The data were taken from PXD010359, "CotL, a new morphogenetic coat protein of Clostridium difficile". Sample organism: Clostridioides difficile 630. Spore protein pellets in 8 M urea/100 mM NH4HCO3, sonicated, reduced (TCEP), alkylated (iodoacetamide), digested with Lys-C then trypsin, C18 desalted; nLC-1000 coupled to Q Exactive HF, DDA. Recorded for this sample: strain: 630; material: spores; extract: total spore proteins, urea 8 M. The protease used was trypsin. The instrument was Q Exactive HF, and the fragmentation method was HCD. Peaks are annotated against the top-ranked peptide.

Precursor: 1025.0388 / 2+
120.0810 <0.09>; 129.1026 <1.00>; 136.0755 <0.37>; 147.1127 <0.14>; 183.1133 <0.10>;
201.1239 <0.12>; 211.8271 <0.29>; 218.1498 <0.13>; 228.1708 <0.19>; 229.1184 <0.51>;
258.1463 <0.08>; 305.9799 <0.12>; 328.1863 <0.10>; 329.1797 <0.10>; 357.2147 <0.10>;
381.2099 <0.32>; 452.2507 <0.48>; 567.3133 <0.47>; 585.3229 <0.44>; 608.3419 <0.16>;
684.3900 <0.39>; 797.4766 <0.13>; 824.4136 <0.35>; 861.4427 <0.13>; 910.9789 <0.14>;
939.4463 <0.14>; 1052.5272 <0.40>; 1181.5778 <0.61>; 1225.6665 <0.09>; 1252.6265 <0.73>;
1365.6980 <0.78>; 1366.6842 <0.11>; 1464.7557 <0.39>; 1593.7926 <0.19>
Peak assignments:
- 147.1127: y1
- 218.1498: y2
- 381.2099: y3
- 452.2507: y4
- 608.3419: y6
- 824.4136: y8
- 939.4463: y9
- 1052.5272: y10
- 1181.5778: y11
- 1365.6980: y13
- 1464.7557: y14
- 1593.7926: y15
- 861.4427: y16++
- 910.9789: y17++
- 229.1184: b2
- 328.1863: b3
- 585.3229: b5
- 684.3900: b6
- 797.4766: b7
- 1225.6665: b11
- 129.1026: y1-H2O
- 567.3133: b5-H2O
- 201.1239: a2
- 228.1708: int VK
- 258.1463: int KE
- 357.2147: int VKE
- 136.0755: immonium Y
Proposed peptides:
* EVVKEVLAELDSEGVAYAK, probability 99%
Modifications: none; Chemical formula: C91H149N21O32; Calculated mass: 2048.0678 Da; Share of listed intensity explained: 85%; Cleavages seen: 15 of 18; Organism: Clostridioides difficile; Precursor neutral mass: 2048.063 Da